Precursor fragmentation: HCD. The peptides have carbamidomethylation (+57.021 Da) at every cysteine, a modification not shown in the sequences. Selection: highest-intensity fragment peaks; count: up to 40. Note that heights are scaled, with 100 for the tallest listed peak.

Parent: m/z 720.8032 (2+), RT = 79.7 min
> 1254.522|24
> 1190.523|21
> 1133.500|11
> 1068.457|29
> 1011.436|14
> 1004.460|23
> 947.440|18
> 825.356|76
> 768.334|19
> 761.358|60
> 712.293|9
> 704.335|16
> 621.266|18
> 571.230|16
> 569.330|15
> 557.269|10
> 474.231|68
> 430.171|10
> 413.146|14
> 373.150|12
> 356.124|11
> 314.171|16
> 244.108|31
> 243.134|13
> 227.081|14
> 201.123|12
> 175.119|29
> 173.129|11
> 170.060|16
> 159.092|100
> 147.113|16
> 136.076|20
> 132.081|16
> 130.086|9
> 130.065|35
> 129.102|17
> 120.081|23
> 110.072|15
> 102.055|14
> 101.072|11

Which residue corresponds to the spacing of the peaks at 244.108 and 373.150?
The distance between the peaks is 129.042, which fits the residue mass of glutamate (E), 129.043.

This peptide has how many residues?
Residues: 12.

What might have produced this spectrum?
WGEGWGFM(ox)PSDR
Match confidence: 99%

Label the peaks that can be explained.
Imm-E (102.055), Imm-F (120.081), Imm-W (159.092), y1 (175.119), b2 (244.108), b3 (373.150), b4 (430.171), y4 (474.231), y5-CH4SO (557.269), y5 (621.266), y6-CH4SO (704.335), precursor-NH3^2 (712.293), y7-CH4SO (761.358), y6 (768.334), y7 (825.356), y8-CH4SO (947.440), y9-CH4SO (1004.460), y8 (1011.436), y9 (1068.457), y10-CH4SO (1133.500), y11-CH4SO (1190.523), y11 (1254.522)

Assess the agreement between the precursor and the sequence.
With a calculated m/z of 720.8037, the error comes to -0.7 ppm.

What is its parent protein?
Alpha-amylase 1A (AMY1A, P0DUB6), residues 295 to 306; number of other genes with the same peptide: 3.